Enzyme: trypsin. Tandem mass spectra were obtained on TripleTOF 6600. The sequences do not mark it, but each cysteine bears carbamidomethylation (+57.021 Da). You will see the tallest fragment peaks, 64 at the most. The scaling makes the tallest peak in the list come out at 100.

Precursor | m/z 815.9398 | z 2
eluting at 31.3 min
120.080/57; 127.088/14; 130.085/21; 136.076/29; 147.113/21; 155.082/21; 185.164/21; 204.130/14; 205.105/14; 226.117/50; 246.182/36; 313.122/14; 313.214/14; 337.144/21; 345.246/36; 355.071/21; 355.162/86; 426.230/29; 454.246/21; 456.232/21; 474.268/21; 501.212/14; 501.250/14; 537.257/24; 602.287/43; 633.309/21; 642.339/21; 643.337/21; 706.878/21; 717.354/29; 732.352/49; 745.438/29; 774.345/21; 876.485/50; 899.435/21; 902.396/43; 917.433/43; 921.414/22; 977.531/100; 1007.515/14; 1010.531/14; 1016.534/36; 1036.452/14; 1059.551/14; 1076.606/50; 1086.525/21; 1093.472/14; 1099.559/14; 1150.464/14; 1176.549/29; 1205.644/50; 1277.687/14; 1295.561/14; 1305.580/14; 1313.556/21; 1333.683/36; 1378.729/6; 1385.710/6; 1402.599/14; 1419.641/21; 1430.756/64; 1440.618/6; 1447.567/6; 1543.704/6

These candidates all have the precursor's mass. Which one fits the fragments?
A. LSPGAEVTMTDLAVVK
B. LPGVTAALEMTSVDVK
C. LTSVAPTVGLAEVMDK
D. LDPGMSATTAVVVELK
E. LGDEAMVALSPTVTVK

Best fit: A
Matched b and y fragment ions: 12 for A, 3 for B, 1 for C, 1 for D and 3 for E.

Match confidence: 99%
Fragment ions: y1-NH3+ = 130.085, y1+ = 147.113, internal-PGA = 226.117, y2+ = 246.182, y3+ = 345.246, internal-PGAE = 355.162, b5+ = 426.230, b6-H2O+ = 537.257, y14-H2O++ = 706.878, y7+ = 745.438, y8+ = 876.485, y9+ = 977.531, y10+ = 1076.606, y11+ = 1205.644, y13+ = 1333.683, b14+ = 1385.710, y14+ = 1430.756